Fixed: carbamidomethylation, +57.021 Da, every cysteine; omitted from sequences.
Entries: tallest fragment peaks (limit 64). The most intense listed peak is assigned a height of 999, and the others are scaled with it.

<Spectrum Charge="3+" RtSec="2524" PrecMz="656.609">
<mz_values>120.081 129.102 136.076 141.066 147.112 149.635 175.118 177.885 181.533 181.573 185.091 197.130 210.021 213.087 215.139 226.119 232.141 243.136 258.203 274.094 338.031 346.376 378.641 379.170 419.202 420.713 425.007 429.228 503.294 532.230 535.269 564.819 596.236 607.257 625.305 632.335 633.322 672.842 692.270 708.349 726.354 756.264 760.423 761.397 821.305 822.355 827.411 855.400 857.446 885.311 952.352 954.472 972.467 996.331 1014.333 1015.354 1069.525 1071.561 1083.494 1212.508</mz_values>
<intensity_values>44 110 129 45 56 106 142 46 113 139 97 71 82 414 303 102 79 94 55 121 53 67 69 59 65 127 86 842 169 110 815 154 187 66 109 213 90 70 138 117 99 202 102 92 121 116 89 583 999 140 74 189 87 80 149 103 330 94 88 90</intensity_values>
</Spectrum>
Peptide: RAFSYTEVEECGCM(+15.99)GR (99%)
Modified residues: oxidation on M14 | Formula: C79H122N24O29S3 | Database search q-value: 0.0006 | Protein's organism: Homo sapiens | Peptide ends: one end was not made by the enzyme | Order not shown by the fragments: R1-Y5, G12-C13
What each peak is: 120.081 imm(F), 136.076 imm(Y), 175.118 y1, 232.141 y2, 379.170 y3, 419.202 b7-H2O++, 532.230 y5-CH4SO, 596.236 y5, 625.305 b5, 708.349 b6-H2O, 726.354 b6, 756.264 y6, 821.305 y7-CH4SO, 855.400 b7, 885.311 y7, 954.472 b8, 996.331 y8-H2O, 1014.333 y8, 1083.494 b9

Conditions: The biological source of the sample is Homo sapiens. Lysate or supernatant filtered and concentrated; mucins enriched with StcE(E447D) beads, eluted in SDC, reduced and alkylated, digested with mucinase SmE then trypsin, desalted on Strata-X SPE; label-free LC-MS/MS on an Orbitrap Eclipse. The digestion used trypsin. Fragment spectra were generated by HCD and measured on Orbitrap Eclipse.